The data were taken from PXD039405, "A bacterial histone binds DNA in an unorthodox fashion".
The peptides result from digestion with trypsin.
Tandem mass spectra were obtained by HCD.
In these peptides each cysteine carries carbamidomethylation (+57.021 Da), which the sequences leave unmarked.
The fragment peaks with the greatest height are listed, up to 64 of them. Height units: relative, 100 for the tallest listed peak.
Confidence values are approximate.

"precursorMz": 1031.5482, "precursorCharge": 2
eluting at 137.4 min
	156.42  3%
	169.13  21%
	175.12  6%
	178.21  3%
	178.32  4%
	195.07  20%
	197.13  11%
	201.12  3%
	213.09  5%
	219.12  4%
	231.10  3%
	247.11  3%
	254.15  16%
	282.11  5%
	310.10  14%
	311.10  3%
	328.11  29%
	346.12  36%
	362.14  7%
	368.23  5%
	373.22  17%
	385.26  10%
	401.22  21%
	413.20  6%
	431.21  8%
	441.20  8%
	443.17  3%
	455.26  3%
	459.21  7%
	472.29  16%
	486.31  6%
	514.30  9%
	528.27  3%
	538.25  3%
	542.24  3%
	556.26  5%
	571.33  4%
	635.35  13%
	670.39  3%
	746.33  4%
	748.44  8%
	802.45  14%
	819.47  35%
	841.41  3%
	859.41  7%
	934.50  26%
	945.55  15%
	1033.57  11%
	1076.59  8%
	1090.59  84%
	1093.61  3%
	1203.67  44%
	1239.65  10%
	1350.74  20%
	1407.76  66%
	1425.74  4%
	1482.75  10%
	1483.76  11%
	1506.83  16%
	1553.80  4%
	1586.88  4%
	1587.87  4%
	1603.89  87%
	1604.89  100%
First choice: ETDLPVGFIGVDALYSPIR, probability 0.99
Mods: none | Mass error: +1.7 ppm | Explained intensity: 77% | Bond coverage: 16 of 18 | From protein: DNA-directed RNA polymerase subunit alpha (rpoA, Q6MJ36) | Location: 164-182 | Taxon: Bdellovibrio bacteriovorus | Observed mass: 2061.082 Da | Order taken from the database: E1-T2, P17-I18
Explained peaks:
	156.42  3% unknown
	169.13  21% unknown
	175.12  6% y1
	178.21  3% unknown
	178.32  4% unknown
	195.07  20% unknown
	197.13  11% unknown
	201.12  3% unknown
	213.09  5% b2-18
	219.12  4% unknown
	231.10  3% b2
	247.11  3% unknown
	254.15  16% internal PVG
	282.11  5% unknown
	310.10  14% unknown
	311.10  3% unknown
	328.11  29% b3-18
	346.12  36% b3
	362.14  7% unknown
	368.23  5% y3-17
	373.22  17% unknown
	385.26  10% y3
	401.22  21% internal PVGF
	413.20  6% unknown
	431.21  8% a4
	441.20  8% b4-18
	443.17  3% unknown
	455.26  3% y4-17
	459.21  7% b4
	472.29  16% y4
	486.31  6% unknown
	514.30  9% internal PVGFI
	528.27  3% a5
	538.25  3% b5-18
	542.24  3% unknown
	556.26  5% b5
	571.33  4% internal PVGFIG
	635.35  13% y5
	670.39  3% unknown
	746.33  4% unknown
	748.44  8% y6
	802.45  14% y15^2
	819.47  35% y7
	841.41  3% b8-18
	859.41  7% b8
	934.50  26% y8
	945.55  15% unknown
	1033.57  11% y9
	1076.59  8% unknown
	1090.59  84% y10
	1093.61  3% unknown
	1203.67  44% y11
	1239.65  10% unknown
	1350.74  20% y12
	1407.76  66% y13
	1425.74  4% unknown
	1482.75  10% unknown
	1483.76  11% unknown
	1506.83  16% y14
	1553.80  4% unknown
	1586.88  4% unknown
	1587.87  4% unknown
	1603.89  87% y15
	1604.89  100% y15 M+1